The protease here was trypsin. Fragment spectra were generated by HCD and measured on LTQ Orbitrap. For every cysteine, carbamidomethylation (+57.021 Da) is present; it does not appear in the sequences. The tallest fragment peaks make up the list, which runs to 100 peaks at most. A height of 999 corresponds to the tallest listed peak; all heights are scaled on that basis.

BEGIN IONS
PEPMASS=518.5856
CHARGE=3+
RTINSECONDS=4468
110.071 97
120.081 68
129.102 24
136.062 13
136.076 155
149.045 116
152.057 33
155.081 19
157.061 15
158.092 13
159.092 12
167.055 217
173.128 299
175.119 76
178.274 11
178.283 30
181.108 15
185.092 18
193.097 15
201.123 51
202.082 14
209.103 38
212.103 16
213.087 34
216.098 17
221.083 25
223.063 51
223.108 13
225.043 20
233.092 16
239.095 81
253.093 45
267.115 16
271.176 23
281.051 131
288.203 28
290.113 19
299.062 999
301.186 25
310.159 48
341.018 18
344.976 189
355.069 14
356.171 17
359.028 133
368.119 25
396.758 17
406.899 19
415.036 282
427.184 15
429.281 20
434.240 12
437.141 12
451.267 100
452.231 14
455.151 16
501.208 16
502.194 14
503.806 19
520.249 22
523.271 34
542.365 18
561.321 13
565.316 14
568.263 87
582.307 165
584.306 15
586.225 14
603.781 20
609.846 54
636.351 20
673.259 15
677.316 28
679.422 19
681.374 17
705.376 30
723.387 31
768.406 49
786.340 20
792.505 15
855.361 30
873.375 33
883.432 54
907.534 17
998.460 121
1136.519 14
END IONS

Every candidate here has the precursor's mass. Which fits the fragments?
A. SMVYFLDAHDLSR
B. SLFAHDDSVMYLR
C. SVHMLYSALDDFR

The answer is B. Match counts for b and y ions: 1 for A, 14 for B and 1 for C.

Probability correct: 99%
Fragment annotation: 175.119 is y1, 288.203 is y2, 451.267 is y3, 582.307 is y4, 681.374 is y5, 768.406 is y6, 883.432 is y7, 998.460 is y8, 568.263 is y9^2, 603.781 is y10^2, 677.316 is y11^2, 201.123 is b2, 786.340 is b7, 873.375 is b8, 158.092 is y1-17, 271.176 is y2-17, 434.240 is y3-17, 855.361 is b8-18, 173.128 is a2, 356.171 is int(FAH), 368.119 is int(HDD), 455.151 is int(HDDS), 110.071 is imm H, 120.081 is imm F, 136.076 is imm Y